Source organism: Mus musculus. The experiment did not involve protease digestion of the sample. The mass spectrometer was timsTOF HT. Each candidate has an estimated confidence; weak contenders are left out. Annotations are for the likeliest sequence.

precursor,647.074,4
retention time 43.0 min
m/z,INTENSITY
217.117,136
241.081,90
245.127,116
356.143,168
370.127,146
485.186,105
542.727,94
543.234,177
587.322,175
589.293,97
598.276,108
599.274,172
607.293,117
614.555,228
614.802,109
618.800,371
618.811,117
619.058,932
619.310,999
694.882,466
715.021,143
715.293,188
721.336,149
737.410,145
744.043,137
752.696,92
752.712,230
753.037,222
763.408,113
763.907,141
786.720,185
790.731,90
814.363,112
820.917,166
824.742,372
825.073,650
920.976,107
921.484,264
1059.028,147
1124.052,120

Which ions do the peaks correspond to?
217.117: y2 +PT
737.410: y6
694.882: y11++
763.408: y12++ +H
820.917: y13++ +D
920.976: y15++ +TV
1059.028: y17++ +EF
824.742: y20+++ +PEE
598.276: b5
599.274: b10++
721.336: b12++ +PF
607.293: y5-NH3
356.143: int. PEE
485.186: int. PEEE
763.907: y12++ 13C
825.073: y20+++ 13C

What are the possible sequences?
LPEEEFTVDHPFIFFIRHNPT
Assignment confidence: 0.99

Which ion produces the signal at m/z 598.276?
The peak at m/z 598.276 is assigned to b5, which represents the first 5 residues (LPEEE), charge 1+.